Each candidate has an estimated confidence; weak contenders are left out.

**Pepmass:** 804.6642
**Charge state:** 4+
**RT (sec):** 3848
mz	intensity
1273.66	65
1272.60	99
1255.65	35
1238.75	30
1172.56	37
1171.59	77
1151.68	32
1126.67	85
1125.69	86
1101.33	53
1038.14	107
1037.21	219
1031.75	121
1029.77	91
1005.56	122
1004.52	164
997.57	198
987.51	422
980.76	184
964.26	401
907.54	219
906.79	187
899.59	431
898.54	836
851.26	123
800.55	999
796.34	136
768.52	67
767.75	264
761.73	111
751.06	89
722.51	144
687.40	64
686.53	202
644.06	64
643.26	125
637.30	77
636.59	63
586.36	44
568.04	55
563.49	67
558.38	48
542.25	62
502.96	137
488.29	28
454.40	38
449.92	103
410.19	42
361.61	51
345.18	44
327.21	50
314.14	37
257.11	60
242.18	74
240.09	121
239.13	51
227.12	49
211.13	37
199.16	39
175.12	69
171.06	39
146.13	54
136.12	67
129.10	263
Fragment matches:
m/z 800.55: p-H2O 4+
m/z 898.54: y9
m/z 899.59: y9 13C
m/z 987.51: y28 3+
m/z 964.26: y18 2+
m/z 1037.21: b19-H2O 2+
m/z 686.53: y7
m/z 997.57: y10
m/z 980.76: b18-H2O 2+ or y10-NH3
m/z 643.26: y18 3+
m/z 851.26: y16 2+
m/z 240.09: b2-NH3
m/z 449.92: y9 2+
m/z 1272.60: b12-NH3
m/z 751.06: y14 2+
m/z 1125.69: y11
m/z 1171.59: b11-NH3
m/z 175.12: y1
m/z 563.49: y11 2+
m/z 1273.66: b12-NH3 13C
m/z 239.13: b2-H2O
m/z 327.21: b3-NH3
m/z 558.38: y6
m/z 1172.56: b11-NH3 13C
m/z 314.14: y3-NH3
m/z 1238.75: y12
Proposed peptide: QQSTGSDRLSQTPESLDFLKVPDQGVAGVR (fairly high, 90%)
Formula: C136H223N41O49; Calculated monoisotopic mass: 3214.6218 Da; Cleavages seen: 11 of 29; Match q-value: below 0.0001; Source protein: Unconventional myosin-Ie (Myo1e, E9Q634); Location: 999-1028; Species: Mus musculus; Neutral mass: 3214.628 Da

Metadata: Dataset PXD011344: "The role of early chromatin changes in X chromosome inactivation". Species: Mus musculus. Digest: trypsin. Precursors were fragmented using HCD; instrument: Orbitrap Fusion. MS2 resolution: low (0.5 m/z tolerance).